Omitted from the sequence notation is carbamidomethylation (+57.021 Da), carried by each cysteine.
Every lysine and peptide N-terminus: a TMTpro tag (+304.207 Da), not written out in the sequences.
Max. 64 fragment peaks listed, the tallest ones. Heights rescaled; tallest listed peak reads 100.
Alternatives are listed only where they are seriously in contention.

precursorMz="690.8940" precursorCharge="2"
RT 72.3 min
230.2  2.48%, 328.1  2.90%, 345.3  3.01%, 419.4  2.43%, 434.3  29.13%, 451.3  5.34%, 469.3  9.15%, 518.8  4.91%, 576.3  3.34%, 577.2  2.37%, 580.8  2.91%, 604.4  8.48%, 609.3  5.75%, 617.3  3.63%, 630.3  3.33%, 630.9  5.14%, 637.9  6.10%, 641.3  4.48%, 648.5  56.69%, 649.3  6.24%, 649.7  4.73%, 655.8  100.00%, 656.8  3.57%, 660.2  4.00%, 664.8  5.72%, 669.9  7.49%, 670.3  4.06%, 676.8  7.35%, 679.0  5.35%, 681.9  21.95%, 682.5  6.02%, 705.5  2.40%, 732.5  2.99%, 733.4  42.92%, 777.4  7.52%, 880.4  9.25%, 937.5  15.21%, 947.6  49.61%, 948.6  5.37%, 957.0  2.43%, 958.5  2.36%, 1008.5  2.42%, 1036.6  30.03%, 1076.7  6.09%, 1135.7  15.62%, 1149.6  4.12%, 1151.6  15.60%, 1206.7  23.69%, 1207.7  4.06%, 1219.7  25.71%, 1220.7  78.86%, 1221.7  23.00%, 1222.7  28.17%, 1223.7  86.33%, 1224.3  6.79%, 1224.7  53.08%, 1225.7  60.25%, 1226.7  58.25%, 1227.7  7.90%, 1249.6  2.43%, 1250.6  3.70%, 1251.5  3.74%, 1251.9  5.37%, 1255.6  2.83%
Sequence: EGLEFGVVAR (0.99)
Mods: only the fixed ones | Chemical formula: C56[13C]7H102N14[15N]2O18 | Calculated mass: 1379.7734 Da | Share of listed intensity explained: 33% | Bonds covered: 8 of 9 | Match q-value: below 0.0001 | From protein: Dihydrofolate synthase/folylpolyglutamate synthase (KY5_2728c, A0A291Q898) | Precursor neutral mass: 1379.773 Da | Residues the ladder does not order: G2-L3
Ion assignments:
345.3,y3+
648.5,y6+
777.4,y7+
947.6,y9+
434.3,b1+
604.4,b3+
733.4,b4+
880.4,b5+
937.5,b6+
1036.6,b7+
1135.7,b8+
1206.7,b9+
576.3,a3+
705.5,a4+
681.9,prec-H2O++
649.3,y6+ isotope
948.6,y9+ isotope
1207.7,b9+ isotope

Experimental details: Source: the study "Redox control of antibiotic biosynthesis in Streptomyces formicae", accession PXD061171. The sample was obtained from Streptomyces formicae. The study examines how the formicamycin biosynthetic gene cluster in Streptomyces formicae is regulated by its pathway-specific regulators, including the redox-sensitive MarR-family repressor ForJ. Whole-cell proteomics compared wild type with a forJ deletion mutant grown on solid medium, using TMT16plex multiplexing with high-pH reversed-phase fractionation. Experimental condition: material: whole-cell biomass; medium: SFM agar; time: 5 days growth. Digestion: trypsin. These are CID spectra acquired on Orbitrap Eclipse. Fragment m/z values are accurate only to about 0.5.